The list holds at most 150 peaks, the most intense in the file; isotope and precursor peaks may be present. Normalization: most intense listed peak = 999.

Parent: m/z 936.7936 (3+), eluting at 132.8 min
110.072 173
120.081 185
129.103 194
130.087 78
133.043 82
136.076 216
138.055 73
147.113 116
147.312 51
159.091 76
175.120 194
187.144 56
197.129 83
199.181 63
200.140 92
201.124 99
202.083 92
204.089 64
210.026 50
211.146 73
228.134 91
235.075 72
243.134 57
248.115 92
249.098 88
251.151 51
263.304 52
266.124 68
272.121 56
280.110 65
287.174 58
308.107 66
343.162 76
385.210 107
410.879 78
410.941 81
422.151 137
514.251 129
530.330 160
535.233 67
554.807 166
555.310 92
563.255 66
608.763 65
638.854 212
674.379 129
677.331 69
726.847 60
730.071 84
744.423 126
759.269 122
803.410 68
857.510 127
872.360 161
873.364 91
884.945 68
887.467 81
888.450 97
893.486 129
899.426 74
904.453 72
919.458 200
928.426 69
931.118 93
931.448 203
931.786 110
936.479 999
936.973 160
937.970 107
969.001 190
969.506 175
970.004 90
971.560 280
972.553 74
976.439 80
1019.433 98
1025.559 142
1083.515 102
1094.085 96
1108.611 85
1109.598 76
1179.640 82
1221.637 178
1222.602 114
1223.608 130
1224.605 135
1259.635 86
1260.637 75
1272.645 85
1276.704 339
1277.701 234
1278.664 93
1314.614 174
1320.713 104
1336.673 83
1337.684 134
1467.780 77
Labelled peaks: 175.12: y1; 530.33: y4; 744.42: y6; 857.51: y7; 971.56: y8; 1108.61: y9; 554.81: y9++; 1179.64: y10; 1276.70: y11; 638.85: y11++; 674.38: y12++; 969.00: y17++; 1025.56: y18++; 1094.09: y19++; 202.08: b2; 759.27: b7; 872.36: b8; 1019.43: b9; 976.44: b18++; 608.76: b11-H2O++; 931.12: precursor-NH3+++; 110.07: imm(H); 120.08: imm(F); 555.31: y9++ isotope; 873.36: b8 isotope; 931.45: precursor-NH3+++ isotope; 931.79: precursor-NH3+++ 2nd isotope; 969.51: y17++ isotope; 970.00: y17++ 2nd isotope; 1277.70: y11 isotope
Leading candidate: NSSSDMHIFQSINAPAHNIVDEILR (confidence 0.99)
Theoretical neutral mass: 2807.3661 Da
Precursor error: -2.5 ppm
Backbone bonds with an ion: 14 of 24
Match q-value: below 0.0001
Precursor neutral mass: 2807.359 Da

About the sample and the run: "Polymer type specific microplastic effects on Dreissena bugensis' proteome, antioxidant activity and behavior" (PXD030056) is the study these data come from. The sample under study is from Dreissena rostriformis bugensis. Sample details: material: digestive gland. Protein digestion was performed with trypsin. MS instrument: Q Exactive HF-X.